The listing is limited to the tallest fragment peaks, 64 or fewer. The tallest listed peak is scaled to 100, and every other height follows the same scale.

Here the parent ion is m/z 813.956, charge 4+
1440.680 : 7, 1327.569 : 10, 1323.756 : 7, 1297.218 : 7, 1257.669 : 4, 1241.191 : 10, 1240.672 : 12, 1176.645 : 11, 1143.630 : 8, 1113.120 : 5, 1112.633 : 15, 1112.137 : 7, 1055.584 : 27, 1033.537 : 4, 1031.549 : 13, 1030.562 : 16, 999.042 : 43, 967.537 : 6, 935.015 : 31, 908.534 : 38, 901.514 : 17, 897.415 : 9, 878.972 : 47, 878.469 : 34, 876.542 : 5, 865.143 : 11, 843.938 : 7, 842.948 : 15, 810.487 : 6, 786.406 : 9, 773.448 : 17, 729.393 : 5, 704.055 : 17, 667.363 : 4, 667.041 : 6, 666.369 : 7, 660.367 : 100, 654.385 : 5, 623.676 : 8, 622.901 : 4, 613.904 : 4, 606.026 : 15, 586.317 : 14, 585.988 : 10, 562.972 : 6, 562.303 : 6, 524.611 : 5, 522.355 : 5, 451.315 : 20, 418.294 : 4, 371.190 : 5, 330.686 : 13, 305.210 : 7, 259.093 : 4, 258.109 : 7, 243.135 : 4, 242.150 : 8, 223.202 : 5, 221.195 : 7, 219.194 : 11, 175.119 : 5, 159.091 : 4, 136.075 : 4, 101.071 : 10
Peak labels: 175.119 [y1 +R], 660.367 [y6], 330.686 [y6²⁺], 773.448 [y7 +I], 901.514 [y8 +Q], 1030.562 [y9 +E], 1143.630 [y10 +L], 418.294 [b1 +[iTRAQ8plex]-I], 786.406 [b9²⁺], 842.948 [b10²⁺ +I], 878.469 [b11²⁺ +A], 935.015 [b12²⁺ +I], 999.042 [b13²⁺ +Q], 1055.584 [b14²⁺ +L], 1112.137 [b15²⁺ +L], 1176.645 [b16²⁺ +E], 1240.672 [b17²⁺ +Q], 1297.218 [b18²⁺ +I], 242.150 [internal-IQ], 243.135 [internal-LE], 258.109 [internal-EQ], 371.190 [internal-LEQ], 101.071 [imm(Q)], 305.210 [tag ion], 878.972 [b11²⁺+i], 1112.633 [b15²⁺+i]
Sequence: [iTRAQ8plex]-IDSAGK[iTRAQ8plex]EM[Oxidation]DIAIQLLEQIPTSTVR [almost certain, 99%]
Molecular formula: C127[13C]14H242N36[15N]2O46S | Share of listed intensity explained: 60% | Bonds covered: 12 of 23 | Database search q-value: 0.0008 | Residues the ladder does not order: D2-D9, P19-V23

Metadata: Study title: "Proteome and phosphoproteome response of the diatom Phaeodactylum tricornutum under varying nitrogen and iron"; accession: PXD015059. Source organism: Phaeodactylum tricornutum. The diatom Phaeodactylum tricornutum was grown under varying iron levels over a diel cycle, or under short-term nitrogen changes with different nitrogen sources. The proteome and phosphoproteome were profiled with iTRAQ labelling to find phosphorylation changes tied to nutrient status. Sample details: material: cells. Protease used: trypsin. Instrument used: LTQ Orbitrap Velos.